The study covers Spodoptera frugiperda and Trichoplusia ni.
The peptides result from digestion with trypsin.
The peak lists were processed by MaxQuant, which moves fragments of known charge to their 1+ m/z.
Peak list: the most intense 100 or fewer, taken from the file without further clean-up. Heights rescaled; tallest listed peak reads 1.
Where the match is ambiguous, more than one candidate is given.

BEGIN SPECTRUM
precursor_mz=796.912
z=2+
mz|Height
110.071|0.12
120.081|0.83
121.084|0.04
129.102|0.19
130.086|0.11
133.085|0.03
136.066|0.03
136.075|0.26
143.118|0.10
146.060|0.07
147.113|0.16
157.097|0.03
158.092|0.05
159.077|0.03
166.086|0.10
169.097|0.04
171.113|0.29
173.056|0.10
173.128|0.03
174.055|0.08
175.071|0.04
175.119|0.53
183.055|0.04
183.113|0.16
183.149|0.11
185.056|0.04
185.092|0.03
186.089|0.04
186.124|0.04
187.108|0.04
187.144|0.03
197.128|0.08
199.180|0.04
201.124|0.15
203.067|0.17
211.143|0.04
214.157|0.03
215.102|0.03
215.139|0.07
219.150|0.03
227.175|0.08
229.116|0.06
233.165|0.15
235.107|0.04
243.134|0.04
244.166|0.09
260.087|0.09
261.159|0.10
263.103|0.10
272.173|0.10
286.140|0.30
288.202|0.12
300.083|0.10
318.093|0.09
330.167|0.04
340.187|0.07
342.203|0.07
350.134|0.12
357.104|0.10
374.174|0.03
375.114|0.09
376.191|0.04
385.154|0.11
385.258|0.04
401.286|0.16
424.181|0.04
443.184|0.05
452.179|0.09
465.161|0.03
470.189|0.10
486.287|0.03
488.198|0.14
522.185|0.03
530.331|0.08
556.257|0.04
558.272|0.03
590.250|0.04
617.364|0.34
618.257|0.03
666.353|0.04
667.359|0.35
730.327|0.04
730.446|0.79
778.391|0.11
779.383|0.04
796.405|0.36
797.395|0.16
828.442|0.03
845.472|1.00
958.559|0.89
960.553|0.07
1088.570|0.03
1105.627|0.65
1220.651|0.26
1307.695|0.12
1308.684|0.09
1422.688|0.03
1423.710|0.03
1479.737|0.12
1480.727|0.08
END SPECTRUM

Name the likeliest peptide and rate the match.
* LGDSDFLDLSELIR, very strong

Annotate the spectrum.
y1	175.119
y2	288.202
y3	401.286
y4	530.331
y5	617.364
y6	730.446
y7	845.472
y8	958.559
y9	1105.627
y10	1220.651
y11	1307.695
y13	1479.737
b2	171.113
b3	286.140
b5	488.198
y1-NH3	158.092
y7-NH3	828.442
b5-H2O	470.189
a2	143.118
internal GD	173.056
internal LS-CO	173.128
internal DS-CO	175.071
internal LS-H2O	183.113
internal DS-H2O	185.056
internal LI-CO	199.180
internal LS	201.124
internal DS	203.067
internal EL-CO	215.139
internal LI	227.175
internal LD	229.116
internal FL-CO	233.165
internal DF-CO	235.107
internal EL	243.134
internal GDS	260.087
internal FL	261.159
internal DF	263.103
internal DSD-H2O	300.083
internal DSD	318.093
internal LSE	330.167
internal LDL	342.203
internal SDF	350.134
internal GDSD	375.114
internal DSDF	465.161
immonium F	120.081
immonium F M+1	121.084

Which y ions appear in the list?
y1, y2, y3, y4, y5, y6, y7, y8, y9, y10, y11 and y13.

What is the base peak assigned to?
That peak, m/z 845.472, is y7: the last 7 residues (DLSELIR), charge 1+.

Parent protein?
Glutathione hydrolase 1 proenzyme isoform X1 (LOC118268807, A0A9R0D426, Spodoptera frugiperda), residues 405 to 418 (not unique: other genes encoding it, 1).

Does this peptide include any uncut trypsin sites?
The peptide contains none.